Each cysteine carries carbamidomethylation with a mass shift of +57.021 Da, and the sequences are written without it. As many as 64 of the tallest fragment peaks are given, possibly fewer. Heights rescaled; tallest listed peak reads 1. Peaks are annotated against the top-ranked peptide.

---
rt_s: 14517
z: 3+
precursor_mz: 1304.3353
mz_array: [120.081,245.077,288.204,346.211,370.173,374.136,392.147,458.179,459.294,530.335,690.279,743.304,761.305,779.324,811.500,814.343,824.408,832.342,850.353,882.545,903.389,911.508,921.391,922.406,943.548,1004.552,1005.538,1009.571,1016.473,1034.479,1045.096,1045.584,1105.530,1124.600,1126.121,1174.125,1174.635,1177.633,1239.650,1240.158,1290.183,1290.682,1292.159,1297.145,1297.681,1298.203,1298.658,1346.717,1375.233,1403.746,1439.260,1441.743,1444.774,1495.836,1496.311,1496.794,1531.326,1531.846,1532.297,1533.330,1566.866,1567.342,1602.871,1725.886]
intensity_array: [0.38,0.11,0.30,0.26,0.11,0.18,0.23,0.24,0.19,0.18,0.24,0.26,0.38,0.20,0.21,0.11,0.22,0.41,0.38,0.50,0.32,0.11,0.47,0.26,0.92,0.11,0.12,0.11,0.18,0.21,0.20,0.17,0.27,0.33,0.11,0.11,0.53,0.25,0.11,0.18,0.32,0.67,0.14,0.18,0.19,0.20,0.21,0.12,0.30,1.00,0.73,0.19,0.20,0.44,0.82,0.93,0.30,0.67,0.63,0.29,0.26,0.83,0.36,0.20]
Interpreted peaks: {"y3 +AQK": 346.211, "y4 +L": 459.294, "y5 +A": 530.335, "y8 +PAL": 811.500, "y9 +A": 882.545, "y18²⁺": 943.548, "y21²⁺ +CAM": 1124.600, "y22²⁺ +V": 1174.125, "y23²⁺ +M": 1239.650, "y24²⁺ +T": 1290.183, "y25²⁺ +I": 1346.717, "y26²⁺ +G": 1375.233, "y27²⁺ +G": 1403.746, "y28²⁺ +A": 1439.260, "y30²⁺ +AL": 1531.326, "y31²⁺ +A": 1566.866, "b2 +ED": 245.077, "b3 +F": 392.147, "b8": 779.324, "b9 +A": 850.353, "b10 +A": 921.391, "b11 +L": 1034.479, "b12 +A": 1105.530, "b3-H2O": 374.136, "b7-H2O": 690.279, "b8-H2O": 761.305, "b9-H2O": 832.342, "b10-H2O": 903.389, "b11-H2O": 1016.473, "prec-NH3³⁺": 1298.658, "imm. F": 120.081, "y23²⁺ 13C": 1240.158, "y24²⁺ 13C": 1290.682}
Proposed peptides:
1. EDFASGTAAALAGGITMVCAMPNTRPPIIDAPALALAQK - near certain, 99%
Molecular formula: C170H280N46O53S3 | Error: +1.3 ppm | Share of listed intensity explained: 53% | Bonds covered: 19 of 38 | From protein: Multifunctional protein CAD (CAD, P27708) | Taxon: Homo sapiens

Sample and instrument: Species: Homo sapiens. Sample conditions: material: cell line; strain: DOV13. Protein cleavage by trypsin. Ion dissociation was performed by HCD.